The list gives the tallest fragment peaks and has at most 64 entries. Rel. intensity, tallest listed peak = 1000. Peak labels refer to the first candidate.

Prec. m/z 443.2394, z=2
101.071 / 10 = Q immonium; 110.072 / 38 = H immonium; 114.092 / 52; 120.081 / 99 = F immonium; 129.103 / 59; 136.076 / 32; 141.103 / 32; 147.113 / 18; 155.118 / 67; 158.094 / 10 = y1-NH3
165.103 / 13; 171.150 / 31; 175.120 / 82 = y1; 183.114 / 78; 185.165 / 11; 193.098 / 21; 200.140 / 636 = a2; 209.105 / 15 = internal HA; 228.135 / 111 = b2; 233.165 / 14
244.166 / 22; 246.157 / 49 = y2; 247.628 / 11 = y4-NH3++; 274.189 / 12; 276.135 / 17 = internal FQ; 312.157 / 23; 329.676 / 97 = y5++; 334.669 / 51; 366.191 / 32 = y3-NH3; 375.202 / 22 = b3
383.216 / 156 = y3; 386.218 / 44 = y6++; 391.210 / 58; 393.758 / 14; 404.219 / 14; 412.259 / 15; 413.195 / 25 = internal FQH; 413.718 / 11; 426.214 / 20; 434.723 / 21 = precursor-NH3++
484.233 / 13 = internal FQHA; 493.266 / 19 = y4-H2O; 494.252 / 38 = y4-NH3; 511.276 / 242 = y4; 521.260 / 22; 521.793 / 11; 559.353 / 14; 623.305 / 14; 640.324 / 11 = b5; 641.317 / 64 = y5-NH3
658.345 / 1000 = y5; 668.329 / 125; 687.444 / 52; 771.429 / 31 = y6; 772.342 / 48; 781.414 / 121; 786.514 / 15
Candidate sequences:
- NIFQHAR (99%)
Calculated monoisotopic mass: 884.4617 Da
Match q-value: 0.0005
Taxon: Nitratidesulfovibrio vulgaris
Stretches of unproven order: none

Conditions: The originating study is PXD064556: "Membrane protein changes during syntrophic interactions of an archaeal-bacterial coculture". Species listed for the study: Nitratidesulfovibrio vulgaris str. Hildenborough and Methanococcus maripaludis S2. Sample details: material: whole cells; medium: CCMA medium, anaerobic, 37 °C; time: stationary phase. enzyme=trypsin. Precursors were fragmented using HCD; instrument: Orbitrap Exploris 480.